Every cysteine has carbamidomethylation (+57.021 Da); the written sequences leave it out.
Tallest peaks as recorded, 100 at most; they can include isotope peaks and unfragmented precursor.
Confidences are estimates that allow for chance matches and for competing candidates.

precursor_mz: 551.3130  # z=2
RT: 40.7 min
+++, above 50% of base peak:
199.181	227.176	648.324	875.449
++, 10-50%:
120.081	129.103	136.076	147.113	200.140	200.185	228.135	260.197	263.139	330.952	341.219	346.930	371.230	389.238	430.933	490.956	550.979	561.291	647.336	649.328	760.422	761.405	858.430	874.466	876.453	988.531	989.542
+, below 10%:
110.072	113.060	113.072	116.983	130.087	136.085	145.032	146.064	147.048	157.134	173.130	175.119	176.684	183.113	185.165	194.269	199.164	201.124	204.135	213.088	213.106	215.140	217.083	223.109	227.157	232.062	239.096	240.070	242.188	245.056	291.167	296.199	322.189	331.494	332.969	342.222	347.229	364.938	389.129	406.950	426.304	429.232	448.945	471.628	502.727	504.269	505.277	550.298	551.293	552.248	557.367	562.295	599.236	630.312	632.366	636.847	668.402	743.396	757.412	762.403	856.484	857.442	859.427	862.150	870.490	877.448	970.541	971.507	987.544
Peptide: ILNLSGN(deam)ELK (99%)
Modified residues: deamidation on N7
Share of listed intensity explained: 66%
Precursor neutral mass: 1100.611 Da
Stretches of unproven order: none
Matched peaks: 199.181 = a2, 875.449 = y8, 648.324 = y6, 227.176 = b2, 876.453 = y8 isotope, 341.219 = b3, 761.405 = y7, 561.291 = y5, 200.140 = internal LN-CO, 228.135 = internal LN, 649.328 = y6 isotope, 988.531 = y9, 129.103 = y1-H2O, 858.430 = y8-NH3, 389.238 = y3, 989.542 = y9 isotope, 260.197 = y2, 147.113 = y1, 371.230 = y3-H2O, 200.185 = a2 isotope, 859.427 = y8-NH3 isotope, 762.403 = y7 isotope, 562.295 = y5 isotope, 504.269 = y4, 857.442 = y8-H2O, 130.087 = y1-NH3, 630.312 = y6-H2O, 971.507 = y9-NH3, 201.124 = internal LS, 183.113 = internal LS-H2O, 505.277 = y4 isotope, 743.396 = y7-H2O, 173.130 = internal LS-CO, 389.129 = internal SGN(deam)E, 342.222 = b3 isotope, 242.188 = y2-H2O

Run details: The sample under study is from Homo sapiens. Cleavage enzyme: trypsin. Fragmentation = HCD.